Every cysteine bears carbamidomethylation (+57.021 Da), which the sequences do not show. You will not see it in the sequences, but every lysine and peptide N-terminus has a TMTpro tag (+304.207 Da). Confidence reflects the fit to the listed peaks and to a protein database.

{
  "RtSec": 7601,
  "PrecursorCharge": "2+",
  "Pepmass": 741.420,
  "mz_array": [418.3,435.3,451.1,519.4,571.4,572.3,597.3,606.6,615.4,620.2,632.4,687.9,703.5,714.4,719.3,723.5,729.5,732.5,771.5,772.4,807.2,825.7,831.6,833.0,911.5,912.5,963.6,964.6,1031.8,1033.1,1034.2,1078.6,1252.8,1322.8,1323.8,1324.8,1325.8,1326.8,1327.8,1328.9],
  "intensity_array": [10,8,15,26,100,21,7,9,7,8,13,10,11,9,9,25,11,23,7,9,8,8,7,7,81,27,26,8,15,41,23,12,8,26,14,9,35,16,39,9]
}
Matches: {"VDIAQSELFR": "90%"}
Modified residues: only the fixed ones
Calculated monoisotopic mass: 1480.8210 Da
Matched intensity: 20%
Species: Homo sapiens
Neutral mass: 1480.825 Da
Residues whose order the peaks leave open: S6-E7, L8-R10
Fragment annotation: y3-NH3 418.3, y3 435.3, b2 519.4, b3-NH3 615.4, b3 632.4, b4 703.5, parent-H2O²⁺ 732.5, b5 831.6, y8 963.6, y8 M+1 964.6, y9 1078.6

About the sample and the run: Source organism: Homo sapiens. Sample conditions: strain: HEK293A; material: cells; extract: streptavidin pulldown of biotinylated proteins; multiplexed conditions: Galphaq(Q209L)-TurboID, Galphaq(wild type)-TurboID, TurboID-CaaX control. The digestion used trypsin. The mass spectrometer used was Orbitrap Fusion, with CID as the fragmentation method. Expect fragment mass errors of up to 0.5 m/z.